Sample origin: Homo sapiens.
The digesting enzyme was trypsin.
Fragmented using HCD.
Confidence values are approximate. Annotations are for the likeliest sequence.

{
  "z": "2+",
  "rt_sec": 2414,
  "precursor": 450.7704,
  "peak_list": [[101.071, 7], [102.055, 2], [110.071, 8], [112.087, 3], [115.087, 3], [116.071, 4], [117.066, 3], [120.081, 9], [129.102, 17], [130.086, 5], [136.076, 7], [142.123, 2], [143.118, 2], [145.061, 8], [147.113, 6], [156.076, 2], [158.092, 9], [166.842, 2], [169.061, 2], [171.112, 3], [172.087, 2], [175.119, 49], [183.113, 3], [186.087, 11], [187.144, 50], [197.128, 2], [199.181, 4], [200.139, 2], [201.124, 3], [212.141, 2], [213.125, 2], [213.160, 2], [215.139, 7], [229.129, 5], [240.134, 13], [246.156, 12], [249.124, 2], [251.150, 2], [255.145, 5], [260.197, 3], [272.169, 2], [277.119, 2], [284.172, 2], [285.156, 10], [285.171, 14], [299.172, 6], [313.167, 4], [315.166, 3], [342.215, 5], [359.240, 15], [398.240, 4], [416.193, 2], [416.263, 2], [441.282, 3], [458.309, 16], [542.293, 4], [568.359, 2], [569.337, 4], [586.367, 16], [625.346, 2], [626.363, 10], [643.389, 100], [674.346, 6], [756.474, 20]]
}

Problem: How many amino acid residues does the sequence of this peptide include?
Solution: Residues: 8.

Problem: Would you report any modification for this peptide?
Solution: Yes, the following: carbamylation on the N-terminus.

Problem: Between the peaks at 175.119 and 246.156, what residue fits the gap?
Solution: The spacing of 71.037 matches alanine (A), whose residue mass is 71.037.

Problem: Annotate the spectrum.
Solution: 175.119 y1, 246.156 y2, 359.240 y3, 458.309 y4, 586.367 y5, 643.389 y6, 756.474 y7, 145.061 b1, 315.166 b3, 542.293 b5, 158.092 y1-NH3, 229.129 y2-NH3, 342.215 y3-NH3, 441.282 y4-NH3, 569.337 y5-NH3, 285.171 y5-NH3++, 626.363 y6-NH3, 240.134 b2-H2O, 117.066 a1, 143.118 int. IG-CO, 171.112 int. IG, 186.087 int. GQ, 213.160 int. VL, 285.156 int. GQV, 299.172 int. IGQ, 398.240 int. IGQV, 101.071 imm Q, 112.087 imm R-NH3

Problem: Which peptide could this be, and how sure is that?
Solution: (+43.01)-TIGQVLAR 99%

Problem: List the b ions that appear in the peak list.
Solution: b1, b3 and b5.